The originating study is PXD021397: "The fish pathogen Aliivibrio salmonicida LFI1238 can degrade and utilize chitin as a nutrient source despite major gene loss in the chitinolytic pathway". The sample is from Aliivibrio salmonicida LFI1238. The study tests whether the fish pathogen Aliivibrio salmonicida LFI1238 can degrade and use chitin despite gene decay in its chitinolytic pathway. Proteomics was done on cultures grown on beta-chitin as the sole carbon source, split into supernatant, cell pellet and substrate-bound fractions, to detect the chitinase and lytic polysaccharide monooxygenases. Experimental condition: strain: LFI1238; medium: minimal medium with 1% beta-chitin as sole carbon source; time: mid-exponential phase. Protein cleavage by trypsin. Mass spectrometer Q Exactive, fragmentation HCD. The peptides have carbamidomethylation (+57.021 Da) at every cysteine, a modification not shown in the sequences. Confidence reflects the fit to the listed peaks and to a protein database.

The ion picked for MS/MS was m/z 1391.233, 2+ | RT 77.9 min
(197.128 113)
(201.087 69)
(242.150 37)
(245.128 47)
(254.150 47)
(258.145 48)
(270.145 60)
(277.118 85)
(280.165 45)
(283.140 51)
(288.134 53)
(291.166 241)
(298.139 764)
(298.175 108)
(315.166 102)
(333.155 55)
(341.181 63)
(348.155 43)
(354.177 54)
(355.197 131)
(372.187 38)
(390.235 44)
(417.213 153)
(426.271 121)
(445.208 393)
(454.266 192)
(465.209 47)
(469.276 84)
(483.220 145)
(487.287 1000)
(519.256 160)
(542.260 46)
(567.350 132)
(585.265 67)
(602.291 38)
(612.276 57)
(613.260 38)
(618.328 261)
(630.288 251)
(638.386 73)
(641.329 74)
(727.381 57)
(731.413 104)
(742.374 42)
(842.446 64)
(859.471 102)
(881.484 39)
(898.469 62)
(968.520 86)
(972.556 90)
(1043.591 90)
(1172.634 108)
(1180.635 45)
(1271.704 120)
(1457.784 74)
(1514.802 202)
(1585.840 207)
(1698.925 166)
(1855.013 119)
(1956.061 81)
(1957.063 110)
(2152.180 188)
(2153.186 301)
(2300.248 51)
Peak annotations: 291.166 is y3+ +GSK; 390.235 is y4+ +V; 487.287 is y5+ +P; 618.328 is y6+ +M; 731.413 is y7+ +L; 859.471 is y8+ +Q; 972.556 is y9+ +L; 1043.591 is y10+ +A; 1172.634 is y11+ +E; 1271.704 is y12+ +V; 1457.784 is y13+ +W; 1514.802 is y14+ +G; 1585.840 is y15+ +A; 1698.925 is y16+ +I; 1855.013 is y18+ +GV; 1956.061 is y19+ +T; 2152.180 is y21+ +PV; 283.140 is b3+ +GQP; 354.177 is b4+ +A; 483.220 is b5+ +E; 630.288 is b6+ +F; 469.276 is y5-H2O+; 842.446 is y8-NH3+; 465.209 is b5-H2O+; 612.276 is b6-H2O+; 613.260 is b6-NH3+; 602.291 is a6+; 197.128 is internal PV; 201.087 is internal AE; 242.150 is internal LQ; 245.128 is internal FP; 254.150 is internal PVG; 258.145 is internal VTG; 277.118 is internal EF; 280.165 is internal PVT-H2O; 298.139 is internal PAE; 298.175 is internal PVT; 341.181 is internal PVGS; 348.155 is internal AEF; 355.197 is internal PVTG; 426.271 is internal ALQL; 445.208 is internal PAEF; 454.266 is internal PVTGV; 542.260 is internal PAEFP; 567.350 is internal PVTGVI; 641.329 is internal PAEFPV; 1957.063 is y19+ isotope; 2153.186 is y21+ isotope
Candidate: GQPAEFPVTGVIAGWVEALQLMPVGSK - 0.99
PTMs: none
Chemical formula: C128H201N31O36S
Theoretical neutral mass: 2780.4571 Da
Explained intensity: 86%
Bonds covered: 20 of 26
From protein: Peptidyl-prolyl cis-trans isomerase (fklB, B6ELM8)
Residues: 144-170
Measured neutral mass: 2780.451 Da